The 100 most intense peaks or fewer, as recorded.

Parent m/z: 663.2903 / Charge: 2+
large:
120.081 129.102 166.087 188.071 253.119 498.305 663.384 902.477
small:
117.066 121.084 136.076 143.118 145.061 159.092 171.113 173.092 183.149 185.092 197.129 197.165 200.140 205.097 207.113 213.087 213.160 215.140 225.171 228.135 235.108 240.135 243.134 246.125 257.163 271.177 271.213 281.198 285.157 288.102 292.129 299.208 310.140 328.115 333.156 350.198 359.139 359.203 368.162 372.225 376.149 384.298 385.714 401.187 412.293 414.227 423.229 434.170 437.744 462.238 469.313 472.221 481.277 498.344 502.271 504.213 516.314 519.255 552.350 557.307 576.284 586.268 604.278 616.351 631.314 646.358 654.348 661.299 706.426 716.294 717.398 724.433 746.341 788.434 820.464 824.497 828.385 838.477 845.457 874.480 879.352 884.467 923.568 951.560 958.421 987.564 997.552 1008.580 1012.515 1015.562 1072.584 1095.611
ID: LEKMEDPDYW (probable)
Molecular formula: C60H84N12O20S; Mass error: +1.1 ppm; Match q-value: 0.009; Protein match: Ribosome biogenesis protein BOP1 homolog (Y48B6A.1, Q9U2A9); Measured neutral mass: 1324.566 Da; Residues whose order the peaks leave open: L1-E2, K3-M4, P7-D8
Peak annotations: immonium Y at 136.076 | y1 at 205.097 | b6 at 746.341 | b8 at 958.421 | a2 at 215.140 | b5 at 631.314 | immonium W at 159.092 | y2 at 368.162 | b2 at 243.134 | b4 at 502.271

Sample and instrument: The sample comes from Caenorhabditis elegans. Experimental condition: strain: syp-4::ha(ie29); gfp::cosa-1(meIs8); genotype: HA-tagged SYP-4, GFP-tagged COSA-1; material: meiotic nuclei from germline; time: young adult (48 hours after L1); medium: peptone-enriched nematode growth medium with E. coli OP50; treatment: bait: anti-HA antibody (SYP-4::HA); extract: anti-HA immunoprecipitation, in-gel digestion. Proteins were subjected to digestion with chymotrypsin.